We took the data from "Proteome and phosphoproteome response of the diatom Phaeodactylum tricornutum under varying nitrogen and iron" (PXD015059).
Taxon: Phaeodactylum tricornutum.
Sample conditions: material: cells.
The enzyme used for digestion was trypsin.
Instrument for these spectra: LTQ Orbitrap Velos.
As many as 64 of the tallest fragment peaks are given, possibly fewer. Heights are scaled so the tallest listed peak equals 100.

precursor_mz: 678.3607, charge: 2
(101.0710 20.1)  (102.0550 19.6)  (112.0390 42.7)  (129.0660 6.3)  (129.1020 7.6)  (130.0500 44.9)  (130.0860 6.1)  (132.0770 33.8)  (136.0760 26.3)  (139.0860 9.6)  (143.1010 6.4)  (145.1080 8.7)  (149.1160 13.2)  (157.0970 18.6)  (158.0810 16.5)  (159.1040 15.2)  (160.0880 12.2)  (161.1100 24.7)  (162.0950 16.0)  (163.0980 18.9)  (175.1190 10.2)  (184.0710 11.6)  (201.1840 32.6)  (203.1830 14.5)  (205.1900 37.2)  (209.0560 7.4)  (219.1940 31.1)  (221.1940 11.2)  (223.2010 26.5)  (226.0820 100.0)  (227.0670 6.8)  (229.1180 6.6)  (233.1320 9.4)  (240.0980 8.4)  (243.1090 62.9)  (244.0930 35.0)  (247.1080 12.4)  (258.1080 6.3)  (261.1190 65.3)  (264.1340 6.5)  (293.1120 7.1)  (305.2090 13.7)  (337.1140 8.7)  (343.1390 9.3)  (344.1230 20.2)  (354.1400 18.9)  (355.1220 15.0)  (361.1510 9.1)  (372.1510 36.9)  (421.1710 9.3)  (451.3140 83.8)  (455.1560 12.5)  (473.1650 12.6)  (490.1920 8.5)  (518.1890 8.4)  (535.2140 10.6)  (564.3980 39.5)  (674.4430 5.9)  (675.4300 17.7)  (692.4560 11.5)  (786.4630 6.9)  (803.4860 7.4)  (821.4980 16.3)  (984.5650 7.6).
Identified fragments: 451.3140 [y1+], 564.3980 [y2+], 692.4560 [y3+], 821.4980 [y4+], 984.5650 [y5+], 130.0500 [b1+], 244.0930 [b2+], 372.1510 [b3+], 535.2140 [b4+], 675.4300 [y3-NH3+], 803.4860 [y4-H2O+], 226.0820 [b2-H2O+], 227.0670 [b2-NH3+], 354.1400 [b3-H2O+], 355.1220 [b3-NH3+], 518.1890 [b4-NH3+], 102.0550 [a1+], 421.1710 [internal QYE], 101.0710 [imm(Q)], 136.0760 [imm(Y)]
Candidates:
- (+42.01)-SNQYEQLK(+304.21) (near certain)
Chemical formula: C52[13C]7H94N15[15N]O20
Mass error: +2.4 ppm
Backbone bonds with an ion: 7 of 7
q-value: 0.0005
Protein match: Transaldolase (PTTT1_LOCUS7229, A0A8J9TEZ1)
Residues: 2-9
Precursor neutral mass: 1354.707 Da
Stretches of unproven order: none